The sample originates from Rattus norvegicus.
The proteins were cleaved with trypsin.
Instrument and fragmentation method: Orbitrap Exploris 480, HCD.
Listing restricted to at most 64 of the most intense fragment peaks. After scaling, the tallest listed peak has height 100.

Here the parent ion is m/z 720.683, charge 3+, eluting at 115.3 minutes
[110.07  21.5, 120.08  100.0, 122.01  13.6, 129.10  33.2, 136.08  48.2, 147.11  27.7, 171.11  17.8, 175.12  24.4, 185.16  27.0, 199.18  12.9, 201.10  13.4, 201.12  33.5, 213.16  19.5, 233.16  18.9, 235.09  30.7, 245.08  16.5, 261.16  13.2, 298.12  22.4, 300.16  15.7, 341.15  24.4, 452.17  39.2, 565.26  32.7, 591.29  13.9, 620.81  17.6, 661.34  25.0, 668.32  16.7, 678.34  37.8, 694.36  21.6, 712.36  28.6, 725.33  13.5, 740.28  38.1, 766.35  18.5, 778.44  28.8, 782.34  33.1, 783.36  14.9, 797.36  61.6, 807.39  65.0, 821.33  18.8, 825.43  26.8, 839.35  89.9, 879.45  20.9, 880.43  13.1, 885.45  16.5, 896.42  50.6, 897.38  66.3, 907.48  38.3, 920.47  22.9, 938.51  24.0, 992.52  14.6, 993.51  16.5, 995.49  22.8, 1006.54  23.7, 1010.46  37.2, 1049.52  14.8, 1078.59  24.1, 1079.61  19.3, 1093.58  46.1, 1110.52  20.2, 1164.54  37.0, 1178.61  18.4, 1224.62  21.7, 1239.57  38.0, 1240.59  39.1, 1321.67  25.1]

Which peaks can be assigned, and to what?
147.11,y1 +K
778.44,y6
907.48,y7 +E
1006.54,y8 +V
1093.58,y9 +S
1224.62,y10 +M
1321.67,y11 +P
661.34,y11^2+
591.29,b5
740.28,b6 +C(mmts)
839.35,b7 +V
129.10,y1-H2O
821.33,b7-H2O
341.15,int PNE
110.07,Imm-H
120.08,Imm-F

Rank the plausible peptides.
HPNEIC(mmts)VPMSVEFEELLK
How sure: 99%
Also possible: none
Further peaks fit a co-eluting peptide: RYYGGAEVVDEIELLC(mmts)QR [z=3] - y1 175.12, y3 452.17, y4 565.26, b6 668.32, y5 678.34, b7 797.36, b8 896.42, y7 920.47, b9 995.49, b10 1110.52, y9 1164.54, b11 1239.57